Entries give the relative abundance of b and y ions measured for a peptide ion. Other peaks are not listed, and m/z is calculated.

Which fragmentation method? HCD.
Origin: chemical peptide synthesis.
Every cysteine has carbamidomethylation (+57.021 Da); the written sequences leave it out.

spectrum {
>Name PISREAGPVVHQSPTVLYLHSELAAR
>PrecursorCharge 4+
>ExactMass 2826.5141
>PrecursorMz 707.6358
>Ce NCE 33
- 175.119 ... 49 = y1
- 211.144 ... 16 = b2
- 280.164 ... 20 = y5²⁺
- 298.176 ... 20 = b3
- 356.193 ... 6 = b7²⁺
- 392.209 ... 53 = y7²⁺
- 404.719 ... 10 = b8²⁺
- 430.277 ... 22 = y4
- 454.253 ... 22 = b9²⁺
- 559.320 ... 25 = y5
- 572.317 ... 20 = b11²⁺
- 607.992 ... 10 = y16³⁺
- 636.359 ... 45 = y11²⁺
- 646.352 ... 100 = y6
- 679.862 ... 33 = b13²⁺
- 711.378 ... 25 = b7
- 728.389 ... 10 = b14²⁺
- 735.409 ... 14 = y13²⁺
- 778.925 ... 29 = y14²⁺
- 783.411 ... 100 = y7
- 828.447 ... 33 = b16²⁺
- 884.989 ... 35 = b17²⁺
- 896.495 ... 45 = y8
- 907.500 ... 39 = b9
- 966.521 ... 8 = b18²⁺
- 1006.568 ... 63 = b10
- 1059.558 ... 35 = y9
- 1143.627 ... 14 = b11
- 1172.642 ... 18 = y10
- 1271.686 ... 8 = b12
}

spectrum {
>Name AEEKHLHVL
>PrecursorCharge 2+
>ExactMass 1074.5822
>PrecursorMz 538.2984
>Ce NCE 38
- 132.102 ... 11 = y1
- 201.087 ... 100 = b2
- 231.170 ... 34 = y2
- 368.229 ... 72 = y3
- 423.217 ... 50 = b7²⁺
- 438.259 ... 7 = y7²⁺
- 472.751 ... 18 = b8²⁺
- 481.313 ... 16 = y4
- 618.372 ... 33 = y5
- 708.367 ... 57 = b6
- 746.467 ... 13 = y6
- 845.426 ... 35 = b7
- 875.510 ... 14 = y7
}

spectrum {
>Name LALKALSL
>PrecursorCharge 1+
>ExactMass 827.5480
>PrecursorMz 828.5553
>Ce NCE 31
- 185.128 ... 28 = b2
- 298.213 ... 23 = b3
- 426.307 ... 38 = b4
- 497.345 ... 100 = b5
- 531.350 ... 29 = y5
- 610.429 ... 72 = b6
- 644.434 ... 12 = y6
- 697.461 ... 22 = b7
- 715.471 ... 6 = y7
}

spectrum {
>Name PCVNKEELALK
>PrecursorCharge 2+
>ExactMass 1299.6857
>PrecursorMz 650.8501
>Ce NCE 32
- 147.113 ... 65 = y1
- 258.091 ... 100 = b2
- 260.197 ... 49 = y2
- 331.234 ... 22 = y3
- 357.159 ... 30 = b3
- 429.195 ... 4 = b7²⁺
- 444.318 ... 18 = y4
- 471.202 ... 14 = b4
- 485.737 ... 15 = b8²⁺
- 521.255 ... 22 = b9²⁺
- 522.308 ... 3 = y9²⁺
- 573.361 ... 12 = y5
- 577.797 ... 8 = b10²⁺
- 599.297 ... 11 = b5
- 602.324 ... 70 = y10²⁺
- 702.403 ... 21 = y6
- 728.340 ... 6 = b6
- 830.498 ... 17 = y7
- 857.382 ... 16 = b7
- 944.541 ... 45 = y8
- 970.466 ... 14 = b8
- 1041.503 ... 31 = b9
- 1043.609 ... 53 = y9
- 1154.587 ... 17 = b10
- 1203.640 ... 20 = y10
}

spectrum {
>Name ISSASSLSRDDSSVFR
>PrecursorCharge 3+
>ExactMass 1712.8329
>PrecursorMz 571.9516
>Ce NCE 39
- 175.119 ... 49 = y1
- 201.123 ... 23 = b2
- 288.155 ... 2 = b3
- 322.187 ... 9 = y2
- 421.256 ... 4 = y3
- 491.241 ... 4 = y8²⁺
- 508.288 ... 5 = y4
- 533.257 ... 1 = b6
- 534.757 ... 9 = y9²⁺
- 591.299 ... 9 = y10²⁺
- 595.320 ... 52 = y5
- 634.815 ... 17 = y11²⁺
- 678.331 ... 31 = y12²⁺
- 710.347 ... 19 = y6
- 713.850 ... 18 = y13²⁺
- 757.366 ... 71 = y14²⁺
- 800.882 ... 100 = y15²⁺
- 825.374 ... 13 = y7
}